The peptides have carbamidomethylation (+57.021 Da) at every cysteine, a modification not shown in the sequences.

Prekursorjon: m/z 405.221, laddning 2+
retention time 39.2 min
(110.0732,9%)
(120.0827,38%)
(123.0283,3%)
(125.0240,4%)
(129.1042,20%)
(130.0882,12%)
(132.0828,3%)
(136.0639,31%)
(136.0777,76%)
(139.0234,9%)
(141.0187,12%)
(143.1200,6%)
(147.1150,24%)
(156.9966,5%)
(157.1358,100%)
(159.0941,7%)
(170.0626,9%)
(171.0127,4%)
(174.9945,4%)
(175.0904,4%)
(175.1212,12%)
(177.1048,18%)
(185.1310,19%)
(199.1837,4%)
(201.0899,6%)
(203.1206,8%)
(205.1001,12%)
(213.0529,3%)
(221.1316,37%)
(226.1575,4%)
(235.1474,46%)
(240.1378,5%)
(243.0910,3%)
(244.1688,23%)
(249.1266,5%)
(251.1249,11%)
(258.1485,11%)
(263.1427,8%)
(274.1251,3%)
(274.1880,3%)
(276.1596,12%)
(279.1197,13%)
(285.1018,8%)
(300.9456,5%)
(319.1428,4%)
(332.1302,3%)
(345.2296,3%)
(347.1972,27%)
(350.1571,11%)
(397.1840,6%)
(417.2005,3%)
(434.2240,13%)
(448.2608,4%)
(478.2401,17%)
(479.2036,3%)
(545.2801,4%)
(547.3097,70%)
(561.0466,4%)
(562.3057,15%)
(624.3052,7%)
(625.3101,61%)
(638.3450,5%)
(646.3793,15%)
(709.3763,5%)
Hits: {"AIFMAEK": "99%"}
Mods: none
Intensity explained: 38%
Residues whose order the peaks leave open: A1-I2
Fragment matches: imm. F (120.0827) | y_1-18 (129.1042) | y_1-17 (130.0882) | y_1 (147.1150) | a_2 (157.1358) | b_2 (185.1310) | y_2-18 (258.1485) | y_2 (276.1596) | internal-MAE (332.1302) | y_3 (347.1972) | internal-FMA (350.1571) | y_4 (478.2401) | internal-FMAE (479.2036) | y_5 (625.3101)

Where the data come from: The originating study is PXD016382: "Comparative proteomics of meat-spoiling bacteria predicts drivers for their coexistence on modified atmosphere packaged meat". Conditions of this sample: material: bacterial cells; medium: meat simulation medium; time: exponential growth phase. Protease used: trypsin. Peptides were fragmented with HCD and the spectra were recorded on Q Exactive HF-X.